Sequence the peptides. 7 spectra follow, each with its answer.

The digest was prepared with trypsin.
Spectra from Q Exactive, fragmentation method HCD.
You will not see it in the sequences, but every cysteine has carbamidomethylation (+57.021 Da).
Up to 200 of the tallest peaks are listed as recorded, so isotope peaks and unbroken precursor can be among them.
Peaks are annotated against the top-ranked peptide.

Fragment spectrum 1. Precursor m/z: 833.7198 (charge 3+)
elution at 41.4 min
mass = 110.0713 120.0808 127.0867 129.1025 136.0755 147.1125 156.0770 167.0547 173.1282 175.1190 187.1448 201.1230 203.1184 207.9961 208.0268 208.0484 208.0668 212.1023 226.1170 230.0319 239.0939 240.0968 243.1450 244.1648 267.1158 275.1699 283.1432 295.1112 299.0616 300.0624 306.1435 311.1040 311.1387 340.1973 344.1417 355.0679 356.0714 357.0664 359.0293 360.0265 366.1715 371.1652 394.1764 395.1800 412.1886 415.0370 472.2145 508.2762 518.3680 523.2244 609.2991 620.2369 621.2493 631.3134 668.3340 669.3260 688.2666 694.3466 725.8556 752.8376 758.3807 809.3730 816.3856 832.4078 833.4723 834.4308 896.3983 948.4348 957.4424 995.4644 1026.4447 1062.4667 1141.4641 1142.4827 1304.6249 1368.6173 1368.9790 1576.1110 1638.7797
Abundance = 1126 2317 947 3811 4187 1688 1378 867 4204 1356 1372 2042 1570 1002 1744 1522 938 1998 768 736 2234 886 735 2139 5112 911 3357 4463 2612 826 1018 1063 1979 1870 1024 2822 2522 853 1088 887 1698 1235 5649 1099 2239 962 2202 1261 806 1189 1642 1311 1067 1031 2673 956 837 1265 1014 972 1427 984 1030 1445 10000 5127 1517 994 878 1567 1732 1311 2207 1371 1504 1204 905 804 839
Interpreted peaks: 120.08: F immonium; 129.10: y1-18; 147.11: y1; 267.12: a2; 295.11: b2; 340.20: internal PNK; 394.18: b3; 395.18: b3 isotope; 508.28: y4; 523.22: b4; 609.30: internal PNKPGD; 694.35: y6; 752.84: b13^2+; 809.37: y7; 896.40: y8; 995.46: y9; 1304.62: y12-64; 1368.62: y12
Potential peptides:
1. M(ox)FVEPNKPGDPFEVSDADTM(ox)LK (fairly high, 90%)
Bond coverage: 10 of 21 | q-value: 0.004

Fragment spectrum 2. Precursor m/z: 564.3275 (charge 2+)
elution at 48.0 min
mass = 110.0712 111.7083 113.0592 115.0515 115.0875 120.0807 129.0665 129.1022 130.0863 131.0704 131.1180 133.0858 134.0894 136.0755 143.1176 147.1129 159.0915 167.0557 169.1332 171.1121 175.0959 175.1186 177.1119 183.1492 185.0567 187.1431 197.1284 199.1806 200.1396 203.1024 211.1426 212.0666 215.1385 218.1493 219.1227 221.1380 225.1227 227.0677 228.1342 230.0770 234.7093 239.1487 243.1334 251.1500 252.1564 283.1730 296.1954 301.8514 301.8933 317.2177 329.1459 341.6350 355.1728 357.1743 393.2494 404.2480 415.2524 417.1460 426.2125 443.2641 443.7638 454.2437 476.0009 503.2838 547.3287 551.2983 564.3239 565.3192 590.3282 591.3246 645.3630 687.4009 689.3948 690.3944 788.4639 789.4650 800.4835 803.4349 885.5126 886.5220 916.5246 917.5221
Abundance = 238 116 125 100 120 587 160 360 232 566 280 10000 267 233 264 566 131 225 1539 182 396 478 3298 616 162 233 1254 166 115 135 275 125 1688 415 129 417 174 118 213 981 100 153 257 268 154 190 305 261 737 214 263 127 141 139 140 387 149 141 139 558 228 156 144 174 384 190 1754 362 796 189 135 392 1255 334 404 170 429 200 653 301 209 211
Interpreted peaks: 129.10: y1-18; 130.09: y1-17; 147.11: y1; 159.09: W immonium; 200.14: y2-18; 215.14: a2; 218.15: y2; 225.12: b2-18; 243.13: b2; 296.20: internal PVV; 317.22: y3; 404.25: y4; 443.26: y8^2+; 443.76: y8^2+ isotope; 564.32: precursor^2+; 590.33: y5; 689.39: y6; 690.39: y6 isotope; 788.46: y7; 789.47: y7 isotope; 885.51: y8; 886.52: y8 isotope
Potential peptides:
1. ELPVVWSVAK (high, 99%)
Bond coverage: 8 of 9 | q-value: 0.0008

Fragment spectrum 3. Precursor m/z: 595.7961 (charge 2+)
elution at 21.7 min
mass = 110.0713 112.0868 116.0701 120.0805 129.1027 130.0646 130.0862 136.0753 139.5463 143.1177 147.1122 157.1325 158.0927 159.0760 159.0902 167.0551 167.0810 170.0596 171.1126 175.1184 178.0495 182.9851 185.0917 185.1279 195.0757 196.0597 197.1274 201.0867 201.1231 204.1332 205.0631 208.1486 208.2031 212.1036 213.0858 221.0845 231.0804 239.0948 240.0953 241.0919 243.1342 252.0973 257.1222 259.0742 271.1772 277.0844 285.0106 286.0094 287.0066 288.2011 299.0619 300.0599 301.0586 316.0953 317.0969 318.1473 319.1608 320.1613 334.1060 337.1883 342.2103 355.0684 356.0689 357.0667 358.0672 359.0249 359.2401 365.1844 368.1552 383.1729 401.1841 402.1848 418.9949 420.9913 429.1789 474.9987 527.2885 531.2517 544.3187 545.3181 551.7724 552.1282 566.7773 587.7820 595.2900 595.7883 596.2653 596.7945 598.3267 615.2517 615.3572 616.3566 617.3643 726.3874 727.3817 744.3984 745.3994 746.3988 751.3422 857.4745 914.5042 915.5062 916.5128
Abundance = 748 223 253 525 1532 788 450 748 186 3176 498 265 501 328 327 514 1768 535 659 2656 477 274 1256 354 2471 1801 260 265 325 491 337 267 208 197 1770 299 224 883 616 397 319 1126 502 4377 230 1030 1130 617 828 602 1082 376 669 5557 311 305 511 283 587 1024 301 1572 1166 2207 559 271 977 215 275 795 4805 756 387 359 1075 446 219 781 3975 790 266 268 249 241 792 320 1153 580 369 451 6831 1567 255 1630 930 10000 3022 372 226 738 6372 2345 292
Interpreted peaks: 112.09: R-17 immonium; 143.12: internal GI-28; 157.13: internal AL-28; 158.09: y1-17; 171.11: internal GI; 175.12: y1; 185.13: internal AL; 201.09: internal EA; 205.06: internal M(ox)G; 213.09: b2-64; 243.13: internal IE; 257.12: internal AGQ; 259.07: b2-18; 271.18: y2-17; 277.08: b2; 288.20: y2; 316.10: b3-18; 317.10: b3-18 isotope; 318.15: internal M(ox)GI; 334.11: b3; 342.21: y3-17; 359.24: y3; 429.18: b4-18; 527.29: y5-17; 544.32: y5; 545.32: y5 isotope; 598.33: y6-17; 615.36: y6; 616.36: y6 isotope; 617.36: y6 2nd isotope; 726.39: y7-18; 744.40: y7; 745.40: y7 isotope; 746.40: y7 2nd isotope; 857.47: y8; 914.50: y9; 915.51: y9 isotope; 916.51: y9 2nd isotope
Potential peptides:
1. EM(ox)GIEAGQALR (high, 99%)
Bond coverage: 8 of 10 | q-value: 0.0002

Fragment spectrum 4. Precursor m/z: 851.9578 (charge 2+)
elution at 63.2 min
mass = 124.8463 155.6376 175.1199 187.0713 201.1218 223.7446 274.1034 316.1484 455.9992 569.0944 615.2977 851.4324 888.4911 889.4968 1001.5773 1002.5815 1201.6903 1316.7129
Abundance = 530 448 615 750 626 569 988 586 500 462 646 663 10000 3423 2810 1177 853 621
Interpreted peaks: 175.12: y1; 187.07: b2; 201.12: internal SL; 274.10: b3; 316.15: internal SLD; 888.49: y8; 889.50: y8 isotope; 1001.58: y9; 1002.58: y9 isotope; 1201.69: y11; 1316.71: y12
Potential peptides:
1. GESLDSLIPEAFAVVR (fairly high, 90%)
Bond coverage: 7 of 15 | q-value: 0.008

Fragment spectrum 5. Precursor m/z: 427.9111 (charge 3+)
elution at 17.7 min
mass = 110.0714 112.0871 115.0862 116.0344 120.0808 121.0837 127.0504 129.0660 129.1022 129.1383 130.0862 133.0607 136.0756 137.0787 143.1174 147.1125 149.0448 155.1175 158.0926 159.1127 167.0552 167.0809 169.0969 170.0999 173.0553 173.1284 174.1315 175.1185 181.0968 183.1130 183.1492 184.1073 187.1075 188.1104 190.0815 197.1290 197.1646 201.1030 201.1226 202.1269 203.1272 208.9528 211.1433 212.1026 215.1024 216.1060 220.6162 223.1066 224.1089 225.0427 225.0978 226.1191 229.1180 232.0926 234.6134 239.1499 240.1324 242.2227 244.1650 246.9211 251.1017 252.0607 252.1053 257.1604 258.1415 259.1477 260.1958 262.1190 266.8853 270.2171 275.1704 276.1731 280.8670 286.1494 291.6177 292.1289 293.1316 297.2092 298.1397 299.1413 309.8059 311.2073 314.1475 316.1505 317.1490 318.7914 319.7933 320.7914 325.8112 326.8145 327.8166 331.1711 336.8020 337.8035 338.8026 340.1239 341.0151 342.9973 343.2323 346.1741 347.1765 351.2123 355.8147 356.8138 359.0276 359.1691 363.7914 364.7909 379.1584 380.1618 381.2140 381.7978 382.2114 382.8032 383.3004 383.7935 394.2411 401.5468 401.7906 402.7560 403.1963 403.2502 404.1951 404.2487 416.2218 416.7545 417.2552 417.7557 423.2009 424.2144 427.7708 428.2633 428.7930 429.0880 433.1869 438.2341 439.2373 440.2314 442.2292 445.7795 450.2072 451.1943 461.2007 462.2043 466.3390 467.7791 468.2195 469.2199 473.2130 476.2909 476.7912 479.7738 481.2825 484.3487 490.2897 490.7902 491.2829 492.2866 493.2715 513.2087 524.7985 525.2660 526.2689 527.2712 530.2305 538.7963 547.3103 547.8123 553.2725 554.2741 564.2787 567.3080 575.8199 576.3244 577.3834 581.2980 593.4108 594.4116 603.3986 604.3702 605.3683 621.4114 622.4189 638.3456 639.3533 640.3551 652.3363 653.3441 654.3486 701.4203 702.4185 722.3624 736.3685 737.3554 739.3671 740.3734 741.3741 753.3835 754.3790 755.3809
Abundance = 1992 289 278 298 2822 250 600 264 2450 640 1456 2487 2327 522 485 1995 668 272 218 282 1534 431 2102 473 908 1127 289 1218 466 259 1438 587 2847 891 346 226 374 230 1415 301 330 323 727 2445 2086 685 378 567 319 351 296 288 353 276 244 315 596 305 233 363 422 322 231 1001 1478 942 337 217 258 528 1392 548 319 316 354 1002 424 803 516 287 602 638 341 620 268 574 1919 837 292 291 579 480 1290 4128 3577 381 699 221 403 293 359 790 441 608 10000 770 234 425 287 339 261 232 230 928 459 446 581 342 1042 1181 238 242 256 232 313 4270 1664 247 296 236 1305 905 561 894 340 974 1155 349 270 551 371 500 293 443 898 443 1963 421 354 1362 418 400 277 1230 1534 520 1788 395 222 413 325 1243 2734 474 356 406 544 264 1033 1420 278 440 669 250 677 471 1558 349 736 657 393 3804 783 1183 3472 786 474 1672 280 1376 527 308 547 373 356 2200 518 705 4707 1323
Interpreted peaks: 110.07: H immonium; 129.10: y1-18; 130.09: y1-17; 147.11: y1; 226.12: b2-18; 234.61: b4^2+; 260.20: y2; 331.17: b6-17^2+; 351.21: y7^2+; 450.21: b4-18; 451.19: b4-17; 468.22: b4; 469.22: b4 isotope; 476.29: y9^2+; 476.79: y9^2+ isotope; 491.28: y5; 492.29: y5 isotope; 564.28: b5-17; 581.30: b5; 604.37: y6; 605.37: y6 isotope; 701.42: y7; 702.42: y7 isotope
Potential peptides:
1. KDSHLPISGSIK (fairly high, 90%)
Bond coverage: 7 of 11 | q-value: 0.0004

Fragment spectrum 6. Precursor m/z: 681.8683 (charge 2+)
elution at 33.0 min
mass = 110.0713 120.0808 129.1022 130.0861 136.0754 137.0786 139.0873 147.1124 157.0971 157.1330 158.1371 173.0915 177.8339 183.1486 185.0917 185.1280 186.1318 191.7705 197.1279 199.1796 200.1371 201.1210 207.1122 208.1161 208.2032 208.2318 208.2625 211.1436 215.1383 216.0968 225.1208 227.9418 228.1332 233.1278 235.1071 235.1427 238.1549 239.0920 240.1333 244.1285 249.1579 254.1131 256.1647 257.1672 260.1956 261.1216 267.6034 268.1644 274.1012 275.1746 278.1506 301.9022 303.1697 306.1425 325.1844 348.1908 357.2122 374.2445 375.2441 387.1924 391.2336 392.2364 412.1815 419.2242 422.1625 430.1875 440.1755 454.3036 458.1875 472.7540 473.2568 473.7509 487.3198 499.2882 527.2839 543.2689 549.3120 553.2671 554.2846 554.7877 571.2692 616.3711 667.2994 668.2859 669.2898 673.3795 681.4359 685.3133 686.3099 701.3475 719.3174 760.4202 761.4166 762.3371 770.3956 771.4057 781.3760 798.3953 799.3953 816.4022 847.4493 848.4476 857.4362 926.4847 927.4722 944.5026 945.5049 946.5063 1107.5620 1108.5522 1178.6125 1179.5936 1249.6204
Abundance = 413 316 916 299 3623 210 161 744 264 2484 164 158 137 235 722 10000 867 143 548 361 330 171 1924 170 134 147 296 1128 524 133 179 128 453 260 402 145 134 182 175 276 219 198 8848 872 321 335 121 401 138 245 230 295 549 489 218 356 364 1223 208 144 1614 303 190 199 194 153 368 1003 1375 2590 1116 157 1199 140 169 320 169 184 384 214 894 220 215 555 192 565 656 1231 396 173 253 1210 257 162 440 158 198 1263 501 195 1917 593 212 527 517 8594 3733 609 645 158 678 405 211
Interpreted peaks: 129.10: y1-18; 130.09: y1-17; 136.08: Y immonium; 137.08: Y immonium isotope; 147.11: y1; 157.10: internal PS-28; 157.13: a2; 158.14: a2 isotope; 185.09: internal PS; 185.13: b2; 186.13: b2 isotope; 200.14: internal IN-28; 207.11: internal AY-28; 208.12: internal AY-28 isotope; 228.13: internal IN; 233.13: internal YP-28; 235.11: internal AY; 238.15: b3-18; 256.16: b3; 257.17: b3 isotope; 260.20: y2; 261.12: internal YP; 274.10: internal SGE; 306.14: internal AAY; 357.21: y3-17; 374.24: y3; 375.24: y3 isotope; 391.23: a4; 392.24: a4 isotope; 419.22: b4; 458.19: internal PSSGE; 472.75: y9^2+; 473.26: y9^2+ isotope; 487.32: y4; 554.28: y10^2+; 554.79: y10^2+ isotope; 571.27: internal PSSGEI; 616.37: y5; 673.38: y6; 760.42: y7; 761.42: y7 isotope; 847.45: y8; 848.45: y8 isotope; 926.48: y9-18; 927.47: y9-17; 944.50: y9; 945.50: y9 isotope; 946.51: y9 2nd isotope; 1107.56: y10; 1178.61: y11; 1249.62: y12
Potential peptides:
1. IAAYPSSGEINIK (high, 99%)
Bond coverage: 12 of 12 | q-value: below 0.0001

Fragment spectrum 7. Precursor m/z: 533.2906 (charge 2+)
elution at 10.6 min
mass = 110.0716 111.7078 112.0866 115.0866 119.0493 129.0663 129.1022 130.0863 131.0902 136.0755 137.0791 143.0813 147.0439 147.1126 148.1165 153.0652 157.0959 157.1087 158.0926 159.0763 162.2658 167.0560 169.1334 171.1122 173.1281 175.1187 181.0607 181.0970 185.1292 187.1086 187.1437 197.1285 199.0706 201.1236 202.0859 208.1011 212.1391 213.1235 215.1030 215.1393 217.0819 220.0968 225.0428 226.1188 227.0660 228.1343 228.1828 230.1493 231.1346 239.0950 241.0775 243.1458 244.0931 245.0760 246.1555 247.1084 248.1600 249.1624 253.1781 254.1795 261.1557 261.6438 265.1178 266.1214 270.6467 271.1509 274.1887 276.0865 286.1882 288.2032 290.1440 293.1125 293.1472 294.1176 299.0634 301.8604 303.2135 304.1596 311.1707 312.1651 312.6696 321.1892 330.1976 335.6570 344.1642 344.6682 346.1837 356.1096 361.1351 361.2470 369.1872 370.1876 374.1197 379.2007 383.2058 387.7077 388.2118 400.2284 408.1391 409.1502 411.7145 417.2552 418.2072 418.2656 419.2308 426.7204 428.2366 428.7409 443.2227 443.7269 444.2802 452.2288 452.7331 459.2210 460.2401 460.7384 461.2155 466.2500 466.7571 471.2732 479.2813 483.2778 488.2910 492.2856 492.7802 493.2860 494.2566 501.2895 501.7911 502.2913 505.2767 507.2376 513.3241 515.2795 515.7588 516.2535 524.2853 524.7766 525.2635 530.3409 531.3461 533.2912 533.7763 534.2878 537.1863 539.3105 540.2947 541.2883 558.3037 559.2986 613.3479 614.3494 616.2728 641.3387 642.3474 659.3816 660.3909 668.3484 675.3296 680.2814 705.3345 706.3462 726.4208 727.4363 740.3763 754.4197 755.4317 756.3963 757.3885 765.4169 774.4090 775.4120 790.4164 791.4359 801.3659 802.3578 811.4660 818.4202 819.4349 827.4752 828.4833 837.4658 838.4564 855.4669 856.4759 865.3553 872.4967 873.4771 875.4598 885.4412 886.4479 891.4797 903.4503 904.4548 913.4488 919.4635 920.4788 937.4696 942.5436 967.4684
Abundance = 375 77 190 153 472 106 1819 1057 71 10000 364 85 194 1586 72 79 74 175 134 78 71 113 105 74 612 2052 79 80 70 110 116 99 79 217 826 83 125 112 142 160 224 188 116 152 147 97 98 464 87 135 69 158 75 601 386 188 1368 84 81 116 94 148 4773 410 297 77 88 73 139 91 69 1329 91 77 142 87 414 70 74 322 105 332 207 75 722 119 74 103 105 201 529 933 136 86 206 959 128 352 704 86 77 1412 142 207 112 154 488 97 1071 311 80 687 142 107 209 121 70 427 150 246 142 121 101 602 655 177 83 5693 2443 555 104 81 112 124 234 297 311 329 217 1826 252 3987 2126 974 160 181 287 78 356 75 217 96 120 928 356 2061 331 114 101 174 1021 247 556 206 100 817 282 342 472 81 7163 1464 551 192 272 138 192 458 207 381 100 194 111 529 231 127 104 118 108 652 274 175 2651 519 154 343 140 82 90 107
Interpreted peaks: 112.09: R-17 immonium; 129.10: y1-18; 130.09: y1-17; 131.09: y1-17 isotope; 147.11: y1; 148.12: y1 isotope; 228.18: a2; 230.15: y2-18; 231.13: y2-17; 248.16: y2; 249.16: y2 isotope; 270.65: b5-18^2+; 271.15: b5-18^2+ isotope; 344.16: b6-18^2+; 344.67: b6-18^2+ isotope; 361.25: y3; 444.28: y4-64; 460.24: b8^2+; 460.74: b8^2+ isotope; 471.27: b4; 501.29: precursor-64^2+; 501.79: precursor-64^2+ isotope; 502.29: precursor-64^2+ 2nd isotope; 524.29: precursor-18^2+; 524.78: precursor-17^2+; 533.29: precursor^2+; 540.29: b5-18; 558.30: b5; 641.34: b6-64; 642.35: b6-64 isotope; 705.33: b6; 754.42: b7-64; 818.42: b7; 855.47: b8-64; 856.48: b8-64 isotope; 891.48: y8-18; 919.46: b8
Potential peptides:
1. RVNTSM(ox)LTK (fairly high, 90%)
Bond coverage: 5 of 8 | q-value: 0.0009